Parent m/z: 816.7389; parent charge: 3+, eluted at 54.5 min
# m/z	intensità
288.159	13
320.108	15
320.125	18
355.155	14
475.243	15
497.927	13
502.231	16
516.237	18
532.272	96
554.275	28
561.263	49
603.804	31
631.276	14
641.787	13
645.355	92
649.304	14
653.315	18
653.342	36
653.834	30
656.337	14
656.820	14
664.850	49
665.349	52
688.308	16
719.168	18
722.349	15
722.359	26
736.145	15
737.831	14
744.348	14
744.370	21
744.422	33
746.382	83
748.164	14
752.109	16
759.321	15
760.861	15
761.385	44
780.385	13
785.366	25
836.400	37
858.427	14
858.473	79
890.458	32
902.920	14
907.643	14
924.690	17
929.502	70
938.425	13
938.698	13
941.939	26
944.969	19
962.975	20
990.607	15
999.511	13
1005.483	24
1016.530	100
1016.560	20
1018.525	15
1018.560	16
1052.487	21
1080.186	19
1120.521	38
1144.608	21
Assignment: N(deam)GFIQ(deam)SLKDDPSQSANVLGEAQK (confidence 75%) or N(deam)GFIQSLKDDPSQSANVLGEAQK as its M+1 isotope (confidence 10%)
Taxon: Staphylococcus aureus | Observed mass: 2447.195 Da
Peak annotations (top candidate):
1016.53: y10
532.27: y5
645.36: y6
858.47: y8
929.50: y9
665.35: y13++ iso1
664.85: y13++
1120.52: b10
744.42: y7
890.46: b8
722.36: y14++
1005.48: b9
1144.61: y11
320.13: b3
475.24: y4
744.35: b7-H2O
656.34: y13-NH3++
631.28: b6-H2O
999.51: y10-NH3

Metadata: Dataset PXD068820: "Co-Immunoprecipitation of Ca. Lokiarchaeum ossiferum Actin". Origin (species): Candidatus Lokiarchaeum ossiferum. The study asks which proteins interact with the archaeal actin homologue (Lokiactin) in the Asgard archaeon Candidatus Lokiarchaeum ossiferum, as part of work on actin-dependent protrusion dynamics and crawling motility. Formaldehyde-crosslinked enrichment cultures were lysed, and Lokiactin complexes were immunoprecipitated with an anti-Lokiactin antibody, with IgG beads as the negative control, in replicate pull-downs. Sample details: material: formaldehyde-crosslinked cell lysate; treatment: anti-Lokiactin antibody pull-down; extract: immunoprecipitation, on-bead digest. Peptides were generated by digestion with trypsin. For these measurements the instrument was timsTOF HT.